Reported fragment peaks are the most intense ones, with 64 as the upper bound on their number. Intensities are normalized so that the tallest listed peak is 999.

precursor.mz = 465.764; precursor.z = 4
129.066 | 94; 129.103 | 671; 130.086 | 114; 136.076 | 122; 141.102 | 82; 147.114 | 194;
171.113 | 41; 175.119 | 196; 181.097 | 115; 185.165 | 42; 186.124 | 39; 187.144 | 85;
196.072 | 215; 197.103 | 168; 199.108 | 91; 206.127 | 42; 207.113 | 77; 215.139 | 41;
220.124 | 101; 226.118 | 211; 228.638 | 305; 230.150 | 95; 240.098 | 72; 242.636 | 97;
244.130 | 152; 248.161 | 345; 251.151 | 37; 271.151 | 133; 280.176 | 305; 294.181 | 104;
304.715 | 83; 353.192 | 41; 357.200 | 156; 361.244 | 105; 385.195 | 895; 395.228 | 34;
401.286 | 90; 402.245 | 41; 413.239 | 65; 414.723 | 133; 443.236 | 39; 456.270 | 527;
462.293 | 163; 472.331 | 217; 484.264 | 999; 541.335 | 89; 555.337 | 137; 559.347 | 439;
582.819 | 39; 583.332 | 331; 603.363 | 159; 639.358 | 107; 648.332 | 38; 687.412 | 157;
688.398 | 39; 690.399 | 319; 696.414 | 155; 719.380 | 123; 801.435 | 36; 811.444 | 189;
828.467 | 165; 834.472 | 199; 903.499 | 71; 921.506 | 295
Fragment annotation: {"147.114": "y1", "248.161": "y2", "361.244": "y3", "462.293": "y4", "559.347": "y5", "280.176": "y5²⁺", "834.472": "y8", "921.506": "y9", "582.819": "y11²⁺", "639.358": "y12²⁺", "271.151": "b2", "385.195": "b3", "484.264": "b4", "242.636": "b4²⁺", "583.332": "b5", "696.414": "b6", "811.444": "b7", "129.103": "y1-H2O", "130.086": "y1-NH3", "230.150": "y2-H2O", "541.335": "y5-H2O", "903.499": "y9-H2O", "357.200": "a3", "456.270": "a4", "555.337": "a5", "129.066": "internal GA", "171.113": "internal PT-CO", "181.097": "internal PT-H2O", "187.144": "internal TI-CO", "199.108": "internal PT", "215.139": "internal TI", "226.118": "internal GAP", "244.130": "internal DK", "413.239": "internal PTIT"}
Top hit: [+57.0215]-GRNVVLDKSFGAPTITK
Certainty: 75%
Other contenders: -
Neutral mass: 1859.027 Da

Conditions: The protein sample was treated with trypsin for digestion. Peptides were fragmented with HCD and the spectra were recorded on Q Exactive.